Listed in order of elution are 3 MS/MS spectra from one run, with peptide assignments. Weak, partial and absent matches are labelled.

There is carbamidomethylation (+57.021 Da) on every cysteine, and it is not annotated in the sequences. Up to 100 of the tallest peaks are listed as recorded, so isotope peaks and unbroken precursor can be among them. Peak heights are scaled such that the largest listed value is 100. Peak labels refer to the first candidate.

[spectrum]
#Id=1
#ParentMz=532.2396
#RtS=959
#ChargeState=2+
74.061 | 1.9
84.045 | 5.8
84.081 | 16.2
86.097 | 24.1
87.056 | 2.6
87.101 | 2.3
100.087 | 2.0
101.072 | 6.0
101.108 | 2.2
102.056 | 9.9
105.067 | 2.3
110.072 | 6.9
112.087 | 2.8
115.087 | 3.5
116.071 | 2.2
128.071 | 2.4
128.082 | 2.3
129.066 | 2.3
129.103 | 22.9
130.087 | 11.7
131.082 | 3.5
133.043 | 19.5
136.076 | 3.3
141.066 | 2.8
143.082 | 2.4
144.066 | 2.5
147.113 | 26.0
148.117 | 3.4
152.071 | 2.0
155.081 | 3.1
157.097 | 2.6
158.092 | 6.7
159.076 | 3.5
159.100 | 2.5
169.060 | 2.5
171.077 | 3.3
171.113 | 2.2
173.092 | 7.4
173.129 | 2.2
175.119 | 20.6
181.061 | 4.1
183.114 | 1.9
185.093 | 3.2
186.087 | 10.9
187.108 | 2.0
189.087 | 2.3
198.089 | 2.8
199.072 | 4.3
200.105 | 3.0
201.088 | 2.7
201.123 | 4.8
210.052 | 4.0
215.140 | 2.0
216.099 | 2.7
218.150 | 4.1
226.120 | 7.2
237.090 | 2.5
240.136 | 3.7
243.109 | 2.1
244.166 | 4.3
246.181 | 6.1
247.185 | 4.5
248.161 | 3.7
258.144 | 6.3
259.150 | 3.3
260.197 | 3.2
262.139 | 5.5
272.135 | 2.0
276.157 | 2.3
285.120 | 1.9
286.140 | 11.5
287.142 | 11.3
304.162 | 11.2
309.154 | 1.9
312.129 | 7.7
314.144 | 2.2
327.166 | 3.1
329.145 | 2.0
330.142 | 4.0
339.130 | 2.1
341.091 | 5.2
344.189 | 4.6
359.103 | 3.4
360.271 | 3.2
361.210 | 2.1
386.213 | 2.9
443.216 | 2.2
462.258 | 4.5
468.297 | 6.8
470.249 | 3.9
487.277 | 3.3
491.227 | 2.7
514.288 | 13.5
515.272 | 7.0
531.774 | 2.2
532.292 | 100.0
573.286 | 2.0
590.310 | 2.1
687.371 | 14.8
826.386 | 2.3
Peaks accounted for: 147.113: y1, 262.139: y2, 361.210: y3, 462.258: y4, 590.310: y5, 687.371: y6, 344.189: y6++, 129.103: y1-H2O, 130.087: y1-NH3, 573.286: y5-NH3, 199.072: b2-H2O, 359.103: b3-H2O, 102.056: a1, 189.087: a2, 74.061: imm T, 84.045: imm E-H2O, 84.081: imm K-NH3, 101.072: imm Q, 101.108: imm K, 133.043: imm C(cam), 148.117: y1 13C
Likeliest peptide: ESCPQTVDK [probable, 95%]
Elemental formula: C42H70N12O18S
Calculated mass: 1062.4652 Da
Share of listed intensity explained: 28%
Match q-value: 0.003
Precursor neutral mass: 1062.465 Da

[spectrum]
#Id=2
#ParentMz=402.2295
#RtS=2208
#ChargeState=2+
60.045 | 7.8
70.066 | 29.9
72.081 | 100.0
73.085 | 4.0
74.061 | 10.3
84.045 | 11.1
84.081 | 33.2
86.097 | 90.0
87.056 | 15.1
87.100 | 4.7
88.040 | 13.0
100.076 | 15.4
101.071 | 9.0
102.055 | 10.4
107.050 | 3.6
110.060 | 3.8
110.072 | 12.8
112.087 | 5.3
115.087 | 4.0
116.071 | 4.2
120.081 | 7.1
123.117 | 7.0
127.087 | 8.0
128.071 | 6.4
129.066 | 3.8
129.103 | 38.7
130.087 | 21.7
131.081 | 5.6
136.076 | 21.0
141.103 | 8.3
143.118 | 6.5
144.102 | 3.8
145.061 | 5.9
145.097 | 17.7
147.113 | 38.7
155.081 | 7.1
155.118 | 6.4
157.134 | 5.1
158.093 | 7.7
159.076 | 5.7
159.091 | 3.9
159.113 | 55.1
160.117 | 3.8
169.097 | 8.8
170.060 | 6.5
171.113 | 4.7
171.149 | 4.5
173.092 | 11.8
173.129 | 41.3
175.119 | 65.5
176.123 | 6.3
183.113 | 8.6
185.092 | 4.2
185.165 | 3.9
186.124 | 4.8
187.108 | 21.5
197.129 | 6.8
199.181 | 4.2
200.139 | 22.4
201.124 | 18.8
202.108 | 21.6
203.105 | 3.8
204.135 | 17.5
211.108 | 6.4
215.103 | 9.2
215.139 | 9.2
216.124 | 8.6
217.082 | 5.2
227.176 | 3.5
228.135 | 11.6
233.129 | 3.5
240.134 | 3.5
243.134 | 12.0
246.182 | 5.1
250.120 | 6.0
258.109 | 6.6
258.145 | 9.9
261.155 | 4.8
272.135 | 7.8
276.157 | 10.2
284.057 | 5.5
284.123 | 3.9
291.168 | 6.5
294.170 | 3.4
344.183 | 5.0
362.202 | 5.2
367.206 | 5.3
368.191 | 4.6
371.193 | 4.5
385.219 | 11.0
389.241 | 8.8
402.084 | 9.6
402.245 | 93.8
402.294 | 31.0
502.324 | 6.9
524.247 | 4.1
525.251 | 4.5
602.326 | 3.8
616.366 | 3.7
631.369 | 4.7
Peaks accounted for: 147.113: y1, 276.157: y2, 389.241: y3, 502.324: y4, 631.369: y5, 173.092: b2, 129.103: y1-H2O, 130.087: y1-NH3, 258.145: y2-H2O, 155.081: b2-H2O, 284.123: b3-H2O, 145.097: a2, 74.061: imm T, 84.045: imm E-H2O, 84.081: imm K-NH3, 86.097: imm L/I, 102.055: imm E, 87.100: imm L/I 13C
Likeliest peptide: ATELLEK [probable, 85%]
Elemental formula: C35H62N8O13
Calculated mass: 802.4436 Da
Share of listed intensity explained: 26%
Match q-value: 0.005
Precursor neutral mass: 802.444 Da

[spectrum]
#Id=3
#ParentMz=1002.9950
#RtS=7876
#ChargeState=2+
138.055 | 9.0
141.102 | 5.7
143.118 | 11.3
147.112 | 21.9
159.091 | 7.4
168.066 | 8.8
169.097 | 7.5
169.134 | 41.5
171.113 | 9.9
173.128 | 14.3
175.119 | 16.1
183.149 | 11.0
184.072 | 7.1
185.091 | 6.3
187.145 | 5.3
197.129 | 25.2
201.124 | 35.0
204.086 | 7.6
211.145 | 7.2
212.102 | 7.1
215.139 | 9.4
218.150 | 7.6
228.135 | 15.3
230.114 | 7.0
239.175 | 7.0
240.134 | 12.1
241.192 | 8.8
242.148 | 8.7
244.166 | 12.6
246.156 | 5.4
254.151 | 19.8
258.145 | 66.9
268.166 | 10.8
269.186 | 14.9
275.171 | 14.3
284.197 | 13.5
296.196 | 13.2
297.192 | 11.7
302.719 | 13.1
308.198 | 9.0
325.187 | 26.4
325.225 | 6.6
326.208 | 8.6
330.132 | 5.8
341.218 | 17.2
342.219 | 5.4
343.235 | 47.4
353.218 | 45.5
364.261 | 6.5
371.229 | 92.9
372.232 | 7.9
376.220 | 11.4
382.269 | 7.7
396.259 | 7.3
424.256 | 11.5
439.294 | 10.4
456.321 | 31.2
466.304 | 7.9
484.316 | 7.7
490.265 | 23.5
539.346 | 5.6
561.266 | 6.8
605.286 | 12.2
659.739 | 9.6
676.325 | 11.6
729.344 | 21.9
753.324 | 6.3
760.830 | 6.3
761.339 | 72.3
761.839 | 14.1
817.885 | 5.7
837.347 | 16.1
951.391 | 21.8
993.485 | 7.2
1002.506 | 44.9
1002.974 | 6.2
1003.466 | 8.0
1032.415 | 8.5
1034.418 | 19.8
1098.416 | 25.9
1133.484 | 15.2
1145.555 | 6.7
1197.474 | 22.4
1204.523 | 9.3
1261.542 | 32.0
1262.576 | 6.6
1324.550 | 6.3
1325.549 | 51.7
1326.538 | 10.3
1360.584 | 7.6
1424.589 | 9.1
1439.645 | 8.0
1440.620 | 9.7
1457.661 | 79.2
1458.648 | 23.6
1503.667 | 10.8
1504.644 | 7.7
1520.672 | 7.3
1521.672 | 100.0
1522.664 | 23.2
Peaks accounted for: none
Likeliest peptide: not identified
Precursor neutral mass: 2003.975 Da

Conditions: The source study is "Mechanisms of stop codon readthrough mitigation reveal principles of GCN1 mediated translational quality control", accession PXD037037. Organisms in this study: Caenorhabditis elegans and Homo sapiens. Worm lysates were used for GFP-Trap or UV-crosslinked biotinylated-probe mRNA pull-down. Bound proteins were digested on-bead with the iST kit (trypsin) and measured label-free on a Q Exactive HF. The proteins were cleaved with trypsin. Acquisition: HCD on Q Exactive HF.